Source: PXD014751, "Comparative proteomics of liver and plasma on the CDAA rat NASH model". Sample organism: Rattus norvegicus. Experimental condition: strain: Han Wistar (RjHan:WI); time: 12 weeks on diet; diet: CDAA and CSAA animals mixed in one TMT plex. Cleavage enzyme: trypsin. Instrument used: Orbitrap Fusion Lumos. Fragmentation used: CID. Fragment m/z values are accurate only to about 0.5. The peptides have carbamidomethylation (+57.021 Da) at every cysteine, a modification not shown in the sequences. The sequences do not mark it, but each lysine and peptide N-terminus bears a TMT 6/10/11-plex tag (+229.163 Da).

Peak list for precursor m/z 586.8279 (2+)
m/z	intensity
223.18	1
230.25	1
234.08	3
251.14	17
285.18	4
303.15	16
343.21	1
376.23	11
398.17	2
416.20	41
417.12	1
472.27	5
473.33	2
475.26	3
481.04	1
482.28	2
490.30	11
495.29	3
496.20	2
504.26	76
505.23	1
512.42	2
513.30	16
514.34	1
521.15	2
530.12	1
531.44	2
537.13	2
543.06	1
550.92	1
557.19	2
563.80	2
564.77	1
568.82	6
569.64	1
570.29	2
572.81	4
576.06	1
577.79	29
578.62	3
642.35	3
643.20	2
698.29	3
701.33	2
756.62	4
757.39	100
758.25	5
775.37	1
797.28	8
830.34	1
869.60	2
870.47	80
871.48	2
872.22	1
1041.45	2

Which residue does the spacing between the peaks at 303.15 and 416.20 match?
The peaks are 113.05 apart, matching leucine or isoleucine (L/I) with residue mass 113.08.

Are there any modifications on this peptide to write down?
No, none to report.

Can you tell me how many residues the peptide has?
8 residues.

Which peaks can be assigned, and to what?
303.15,y2
416.20,y3
701.33,y6
472.27,b2
642.35,b4
757.39,b5
870.47,b6
504.26,b7^2+
285.18,y2-H2O
398.17,y3-H2O
513.30,y4-H2O
577.79,precursor-H2O^2+
417.12,y3 isotope
473.33,b2 isotope
514.34,y4-H2O isotope
758.25,b5 isotope
871.48,b6 isotope

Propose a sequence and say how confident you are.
{"IEGLDIHF": "very high, 99%"}

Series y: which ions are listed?
y2, y3 and y6.